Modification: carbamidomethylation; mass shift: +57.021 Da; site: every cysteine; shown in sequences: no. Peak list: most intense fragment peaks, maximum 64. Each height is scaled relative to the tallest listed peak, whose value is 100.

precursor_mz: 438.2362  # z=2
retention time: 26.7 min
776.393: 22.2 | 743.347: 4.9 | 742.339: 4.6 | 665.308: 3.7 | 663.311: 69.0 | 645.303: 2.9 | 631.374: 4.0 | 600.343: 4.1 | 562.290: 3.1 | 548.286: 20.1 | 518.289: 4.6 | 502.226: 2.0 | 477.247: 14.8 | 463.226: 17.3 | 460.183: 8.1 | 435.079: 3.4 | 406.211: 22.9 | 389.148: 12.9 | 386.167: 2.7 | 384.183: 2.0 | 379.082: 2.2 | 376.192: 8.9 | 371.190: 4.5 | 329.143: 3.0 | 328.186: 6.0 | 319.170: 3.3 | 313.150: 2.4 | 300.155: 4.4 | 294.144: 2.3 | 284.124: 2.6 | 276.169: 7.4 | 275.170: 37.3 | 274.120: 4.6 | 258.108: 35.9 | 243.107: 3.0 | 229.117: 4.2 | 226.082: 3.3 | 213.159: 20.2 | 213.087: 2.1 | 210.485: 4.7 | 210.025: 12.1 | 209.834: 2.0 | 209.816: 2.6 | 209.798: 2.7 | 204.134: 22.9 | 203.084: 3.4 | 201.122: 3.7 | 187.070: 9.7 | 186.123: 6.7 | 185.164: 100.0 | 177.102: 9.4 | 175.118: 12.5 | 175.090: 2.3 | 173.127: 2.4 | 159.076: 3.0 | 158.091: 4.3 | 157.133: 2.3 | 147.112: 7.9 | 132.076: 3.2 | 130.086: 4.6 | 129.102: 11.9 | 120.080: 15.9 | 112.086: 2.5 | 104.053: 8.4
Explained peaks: a2 185.164, y7 663.311, y3 275.170, internal-DAA 258.108, y2 204.134, y4 406.211, y8 776.393, b2 213.159, y6 548.286, y5 477.247, internal-DAAM 389.148, y1-H2O 129.102, internal-DA 187.070, immonium M 104.053, y1 147.112, y2-H2O 186.123, b3 328.186, internal-AAM 274.120, y1-NH3 130.086, internal-LDAA 371.190, internal-LDA 300.155, internal-LD 229.117, internal-LD-CO 201.122, internal-AM 203.084, internal-DA-CO 159.076, y7-H2O 645.303, internal-AM-CO 175.090
Top candidate: VLDAAMAGK, confident, 99%
Precursor mass error: -0.4 ppm | Cleavages seen: 8 of 8 | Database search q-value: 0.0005 | Precursor neutral mass: 874.458 Da

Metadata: Proteins were proteolysed with trypsin. MS/MS acquired on Q Exactive HF-X.